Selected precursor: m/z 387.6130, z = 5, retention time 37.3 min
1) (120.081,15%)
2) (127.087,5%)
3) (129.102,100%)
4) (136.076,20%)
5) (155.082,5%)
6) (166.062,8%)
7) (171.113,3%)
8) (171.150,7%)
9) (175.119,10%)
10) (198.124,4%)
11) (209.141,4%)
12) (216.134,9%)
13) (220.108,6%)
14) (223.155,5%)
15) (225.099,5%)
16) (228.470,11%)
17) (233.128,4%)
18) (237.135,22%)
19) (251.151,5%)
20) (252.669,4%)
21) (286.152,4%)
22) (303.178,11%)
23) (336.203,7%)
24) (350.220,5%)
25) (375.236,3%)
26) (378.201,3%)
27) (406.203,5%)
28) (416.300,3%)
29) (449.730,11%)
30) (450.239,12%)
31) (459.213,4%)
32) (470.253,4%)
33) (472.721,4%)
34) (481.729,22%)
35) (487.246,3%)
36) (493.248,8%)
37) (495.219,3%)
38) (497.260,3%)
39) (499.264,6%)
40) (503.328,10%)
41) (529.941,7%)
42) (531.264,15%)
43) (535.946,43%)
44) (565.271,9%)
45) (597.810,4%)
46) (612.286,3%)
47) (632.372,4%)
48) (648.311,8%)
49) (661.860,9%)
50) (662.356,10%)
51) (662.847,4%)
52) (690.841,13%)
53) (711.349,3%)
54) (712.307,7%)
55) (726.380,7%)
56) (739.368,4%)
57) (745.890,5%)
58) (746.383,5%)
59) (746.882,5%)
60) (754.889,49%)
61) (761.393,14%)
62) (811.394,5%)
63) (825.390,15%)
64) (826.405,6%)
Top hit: LSKPGELREEYESLRK
Confidence: strong, 90%
Elemental formula: C84H140N24O28
Monoisotopic mass: 1933.0269 Da
Precursor mass error: +0.9 ppm
Matched intensity: 43%
Backbone bonds with an ion: 7 of 15
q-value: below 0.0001
Protein: E3 ubiquitin-protein ligase RNF169 (RNF169, Q8NCN4)
Marked peaks:
ion	m/z
y(3)	416.300
y(4)	503.328
y(5)	632.372
y(10)^2	661.860
y(11)^2	726.380
y(12)^2	754.889
y(13)^3	535.946
y(1)-18	129.102
y(12)-18^2	745.890
y(12)-17^2	746.383
imm. Y	136.076
y(10)^2 isotope	662.356
y(12)-17^2 isotope	746.882
Apparently also in the isolation window: VVHIM(ox)DFQR [z=3] - y(1) 175.119, y(2) 303.178, b(3) 336.203, y(4) 565.271, b(6) 711.349, y(5) 712.307, y(6) 825.390

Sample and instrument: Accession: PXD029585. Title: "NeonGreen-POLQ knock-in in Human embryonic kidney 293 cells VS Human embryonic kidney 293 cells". This sample is of Homo sapiens origin. Sample details: strain: HEK-293T; material: nuclear extract; extract: mNeonGreen-Trap immunoprecipitation. The protein sample was treated with trypsin for digestion. Spectra were acquired by HCD fragmentation; the instrument was Orbitrap Exploris 480.